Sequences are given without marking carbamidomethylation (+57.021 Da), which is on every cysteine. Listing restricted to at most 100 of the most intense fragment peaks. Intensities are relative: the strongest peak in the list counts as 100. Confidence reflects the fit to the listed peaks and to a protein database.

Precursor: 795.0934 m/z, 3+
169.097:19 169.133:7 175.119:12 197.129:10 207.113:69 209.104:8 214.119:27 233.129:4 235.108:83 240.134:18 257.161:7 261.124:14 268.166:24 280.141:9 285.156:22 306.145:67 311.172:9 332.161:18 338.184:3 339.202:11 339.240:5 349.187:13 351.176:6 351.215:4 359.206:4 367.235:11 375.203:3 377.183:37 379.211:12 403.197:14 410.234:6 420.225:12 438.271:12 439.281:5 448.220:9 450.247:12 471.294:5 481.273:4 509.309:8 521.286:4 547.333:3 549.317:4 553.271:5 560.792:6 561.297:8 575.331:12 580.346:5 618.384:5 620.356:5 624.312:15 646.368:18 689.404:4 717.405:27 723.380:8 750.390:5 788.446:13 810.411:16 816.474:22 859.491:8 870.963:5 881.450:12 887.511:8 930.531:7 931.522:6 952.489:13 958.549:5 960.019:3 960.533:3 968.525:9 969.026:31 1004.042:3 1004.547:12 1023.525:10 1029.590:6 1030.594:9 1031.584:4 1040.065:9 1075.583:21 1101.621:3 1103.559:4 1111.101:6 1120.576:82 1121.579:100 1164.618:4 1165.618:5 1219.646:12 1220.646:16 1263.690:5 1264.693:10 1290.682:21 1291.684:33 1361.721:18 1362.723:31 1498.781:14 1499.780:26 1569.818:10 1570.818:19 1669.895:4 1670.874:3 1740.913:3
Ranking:
- YAAAAPVAVAHAAVPAAASVANTYR (very strong, 99%)
Precursor mass error: +5.8 ppm
Explained intensity: 65%
Protein: Cuticle protein 38 (P04375)
Matched peaks: 1121.579 y11+i, 235.108 b2, 1120.576 y11, 207.113 a2, 306.145 b3, 377.183 b4, 214.119 internal AAA, 268.166 internal APV, 285.156 internal VAN, 1290.682 y13, 169.097 internal AP, 1361.721 y14, 240.134 internal AAP, 810.411 y7, 1220.646 y12+i, 624.312 y5, 1498.781 y15, 349.187 a4, 952.489 y9, 881.450 y8, 438.271 internal PVAVA, 420.225 a5, 1219.646 y12, 175.119 y1, 575.331 internal PVAVAH, 379.211 internal AVAH, 367.235 internal PVAV, 339.202 internal AAPV, 1023.525 y10, 197.129 internal PV, 1569.818 y16, 280.141 internal AHA, 448.220 b5, 968.525 y20(2+), 311.172 internal AAAP, 209.104 internal AH, 561.297 y11(2+)+i, 723.380 y6, 169.133 internal PV-CO, 560.792 y11(2+), 351.176 internal AHAA, 1263.690 b14, 553.271 y4, 1165.618 b13+i, 1103.559 y11-NH3, 1164.618 b13, 1004.042 y21(2+), 338.184 y2, 960.019 y20-NH3(2+)

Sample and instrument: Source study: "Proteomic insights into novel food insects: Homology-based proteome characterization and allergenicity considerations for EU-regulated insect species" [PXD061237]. The proteins underwent trypsin digestion. The mass spectrometer was Q Exactive HF.